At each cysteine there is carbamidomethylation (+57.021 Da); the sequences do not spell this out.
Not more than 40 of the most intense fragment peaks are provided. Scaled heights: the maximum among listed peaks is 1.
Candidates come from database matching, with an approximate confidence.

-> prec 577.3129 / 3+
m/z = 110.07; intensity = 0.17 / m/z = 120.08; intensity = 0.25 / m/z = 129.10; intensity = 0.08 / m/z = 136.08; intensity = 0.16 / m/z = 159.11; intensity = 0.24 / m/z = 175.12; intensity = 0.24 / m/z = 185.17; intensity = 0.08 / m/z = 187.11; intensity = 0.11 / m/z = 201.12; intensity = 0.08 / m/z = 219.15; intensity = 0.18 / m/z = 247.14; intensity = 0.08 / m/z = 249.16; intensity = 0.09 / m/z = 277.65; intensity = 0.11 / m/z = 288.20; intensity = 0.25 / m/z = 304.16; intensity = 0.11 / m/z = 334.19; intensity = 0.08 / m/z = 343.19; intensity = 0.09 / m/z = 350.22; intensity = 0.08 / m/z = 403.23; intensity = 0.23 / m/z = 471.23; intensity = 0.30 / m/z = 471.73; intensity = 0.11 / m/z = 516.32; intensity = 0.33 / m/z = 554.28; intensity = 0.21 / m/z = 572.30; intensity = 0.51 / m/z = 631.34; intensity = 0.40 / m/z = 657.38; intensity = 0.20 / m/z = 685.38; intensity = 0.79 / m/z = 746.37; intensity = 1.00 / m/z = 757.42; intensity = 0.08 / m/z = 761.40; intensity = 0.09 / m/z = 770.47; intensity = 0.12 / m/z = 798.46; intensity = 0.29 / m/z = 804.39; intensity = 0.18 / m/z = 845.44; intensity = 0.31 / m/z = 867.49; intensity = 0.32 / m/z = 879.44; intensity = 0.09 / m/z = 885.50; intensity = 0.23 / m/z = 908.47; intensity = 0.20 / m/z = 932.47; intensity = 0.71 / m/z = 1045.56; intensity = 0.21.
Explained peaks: 175.12 = y1 +R | 304.16 = y2 +E | 403.23 = y3 +V | 516.32 = y4 +L | 631.34 = y5 +D | 746.37 = y6 +D | 845.44 = y7 +V | 932.47 = y8 +S | 1045.56 = y9 +L | 572.30 = b4 | 685.38 = b5 +L | 798.46 = b6 +L | 885.50 = b7 +S | 554.28 = b4-H2O | 277.65 = b4-H2O²⁺ | 334.19 = b5-H2O²⁺ | 867.49 = b7-H2O | 657.38 = a5 | 770.47 = a6 | 159.11 = int. SV-CO | 187.11 = int. SV | 201.12 = int. LS
Candidates:
1) RWQTLLSVDDLVER | 99%
Modified residues: none
Chemical formula: C76H124N22O24
Theoretical neutral mass: 1728.9159 Da
Explained intensity: 73%
Bond coverage: 10 of 13
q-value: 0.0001
Protein's organism: Danio rerio
Order not shown by the fragments: R1-T4

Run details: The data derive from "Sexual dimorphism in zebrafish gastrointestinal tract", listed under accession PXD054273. The sample was taken from Danio rerio. Sample conditions: material: gastrointestinal tract. Proteins were proteolysed with trypsin. Acquisition details: instrument Q Exactive HF, fragmentation HCD.